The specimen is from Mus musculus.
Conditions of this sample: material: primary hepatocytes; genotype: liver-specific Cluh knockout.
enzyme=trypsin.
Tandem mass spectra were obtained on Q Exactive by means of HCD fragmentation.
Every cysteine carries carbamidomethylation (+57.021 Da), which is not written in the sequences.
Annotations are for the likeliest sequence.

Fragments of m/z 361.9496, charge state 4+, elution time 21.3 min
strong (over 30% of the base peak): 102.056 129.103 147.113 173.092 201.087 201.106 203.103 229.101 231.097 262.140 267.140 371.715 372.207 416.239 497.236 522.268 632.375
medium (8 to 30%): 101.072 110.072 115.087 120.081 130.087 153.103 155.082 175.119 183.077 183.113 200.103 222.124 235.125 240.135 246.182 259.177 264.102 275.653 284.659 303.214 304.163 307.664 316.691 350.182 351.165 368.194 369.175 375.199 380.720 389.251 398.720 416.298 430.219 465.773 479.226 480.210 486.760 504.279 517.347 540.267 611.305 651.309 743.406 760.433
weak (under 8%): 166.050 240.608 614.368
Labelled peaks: {"y1 +K": 147.113, "y2 +R": 303.214, "y3 +L": 416.298, "y4 +T": 517.347, "y4 2+": 259.177, "y5 +D": 632.375, "y5 2+": 316.691, "y6 +Q": 760.433, "y6 2+": 380.720, "y7 2+ +A": 416.239, "y8 2+ +V": 465.773, "b5 2+": 307.664, "y1-H2O": 129.103, "y1-NH3": 130.087, "y5-H2O": 614.368, "y6-NH3": 743.406, "y6-H2O 2+": 371.715, "y6-NH3 2+": 372.207, "b2-H2O": 240.135, "b3-H2O": 368.194, "b3-NH3": 369.175, "b4-H2O": 497.236, "a1": 102.056, "internal AQ": 200.103, "Imm-Q": 101.072}
Best hit: EKQEVAQDTLRK
Chance of being right: 0.99
Bonds covered: 8 of 11
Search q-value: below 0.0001
Source protein: Torsin-1A-interacting protein 2 (Tor1aip2, Q8BYU6)
Organism: Mus musculus